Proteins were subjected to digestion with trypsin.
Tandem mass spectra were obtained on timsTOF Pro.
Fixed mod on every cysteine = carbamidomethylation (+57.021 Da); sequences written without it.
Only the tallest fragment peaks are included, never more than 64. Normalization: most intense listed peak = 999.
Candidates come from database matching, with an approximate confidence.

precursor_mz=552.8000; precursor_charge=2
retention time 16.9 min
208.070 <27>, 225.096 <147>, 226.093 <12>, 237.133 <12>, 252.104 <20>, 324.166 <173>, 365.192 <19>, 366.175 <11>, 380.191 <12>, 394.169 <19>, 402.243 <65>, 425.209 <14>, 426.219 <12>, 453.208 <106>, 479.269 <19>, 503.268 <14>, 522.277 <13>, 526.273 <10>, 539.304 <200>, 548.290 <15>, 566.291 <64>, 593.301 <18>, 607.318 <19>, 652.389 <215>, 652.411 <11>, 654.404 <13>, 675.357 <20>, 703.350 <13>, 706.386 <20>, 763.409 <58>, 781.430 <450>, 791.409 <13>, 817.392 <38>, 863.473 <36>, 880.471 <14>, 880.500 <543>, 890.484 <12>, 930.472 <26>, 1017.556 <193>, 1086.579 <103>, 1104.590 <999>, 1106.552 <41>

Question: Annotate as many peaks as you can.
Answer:
m/z 1104.590: precursor
m/z 880.500: y7
m/z 781.430: y6
m/z 652.389: y5
m/z 539.304: y4
m/z 1017.556: y8
m/z 324.166: b3
m/z 225.096: b2
m/z 453.208: b4
m/z 402.243: y3
m/z 566.291: b5
m/z 817.392: b7
m/z 863.473: y7-NH3
m/z 930.472: b8
m/z 675.357: a6
m/z 365.192: internal LHN
m/z 522.277: y4-NH3
m/z 703.350: b6
m/z 380.191: internal ELH
m/z 237.133: internal HV
m/z 366.175: internal HVE

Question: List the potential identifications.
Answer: SHVELHNIR (confidence 99%)

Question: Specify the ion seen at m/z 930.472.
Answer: The peak at m/z 930.472 is assigned to b8, which represents the first 8 residues (SHVELHNI), charge 1+.

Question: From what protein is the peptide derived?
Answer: DUF4112 domain-containing protein (CCNA_02461, A0A0H3CAQ1), residues 7 to 15.

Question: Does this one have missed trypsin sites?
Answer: None present.